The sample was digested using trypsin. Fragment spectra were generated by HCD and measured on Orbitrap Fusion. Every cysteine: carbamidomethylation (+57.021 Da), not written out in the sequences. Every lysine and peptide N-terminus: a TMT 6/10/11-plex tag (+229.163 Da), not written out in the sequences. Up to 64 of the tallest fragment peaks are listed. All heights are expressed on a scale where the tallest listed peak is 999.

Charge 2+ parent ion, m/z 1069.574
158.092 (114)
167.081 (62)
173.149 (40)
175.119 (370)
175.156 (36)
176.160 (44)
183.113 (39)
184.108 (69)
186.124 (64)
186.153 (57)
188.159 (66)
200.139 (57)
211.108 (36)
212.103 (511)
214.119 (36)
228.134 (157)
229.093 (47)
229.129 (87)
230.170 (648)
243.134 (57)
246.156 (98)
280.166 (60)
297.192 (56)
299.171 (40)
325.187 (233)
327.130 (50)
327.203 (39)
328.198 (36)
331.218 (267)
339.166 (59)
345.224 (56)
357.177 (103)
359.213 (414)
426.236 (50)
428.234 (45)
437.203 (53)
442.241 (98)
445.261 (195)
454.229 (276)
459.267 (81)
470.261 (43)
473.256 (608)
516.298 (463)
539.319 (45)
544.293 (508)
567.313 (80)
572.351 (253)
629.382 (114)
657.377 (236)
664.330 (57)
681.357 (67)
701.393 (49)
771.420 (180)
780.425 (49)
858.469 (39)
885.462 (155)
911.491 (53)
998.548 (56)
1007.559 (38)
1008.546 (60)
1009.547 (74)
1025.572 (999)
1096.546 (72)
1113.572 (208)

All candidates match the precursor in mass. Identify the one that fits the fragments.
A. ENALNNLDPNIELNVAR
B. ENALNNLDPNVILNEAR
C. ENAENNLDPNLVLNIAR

A, sequence ENALNNLDPNIELNVAR.

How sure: 99%
Marked peaks: y1 +R (175.119), y2 +A (246.156), y3 +V (345.224), y4 +N (459.267), y5 +L (572.351), y6 +E (701.393), y9 +PNI (1025.572), b1 +E (359.213), b2 +N (473.256), b3 +A (544.293), b4 +L (657.377), b5 +N (771.420), b6 +N (885.462), b7 +L (998.548), b8 +D (1113.572), y1-NH3 (158.092), y2-NH3 (229.129), y3-NH3 (328.198), y4-NH3 (442.241), y8-NH3 (911.491), y9-H2O (1007.559), y9-NH3 (1008.546), b8-NH3 (1096.546), a1 (331.218), a2 (445.261), a3 (516.298), a4 (629.382), int. PN-CO (184.108), int. NV-CO (186.124), int. LN-CO (200.139), int. PN (212.103), int. NV (214.119), int. LN (228.134), int. NN (229.093), int. IE (243.134), int. NAL (299.171), int. PNI (325.187), int. DPN (327.130), int. LNV (327.203), int. NIE-H2O (339.166), int. NIE (357.177), int. PNIE (454.229), int. NIEL (470.261), int. PNIEL (567.313), int. PNIELN (681.357), cleaved tag (230.170), y9-NH3 iso1 (1009.547)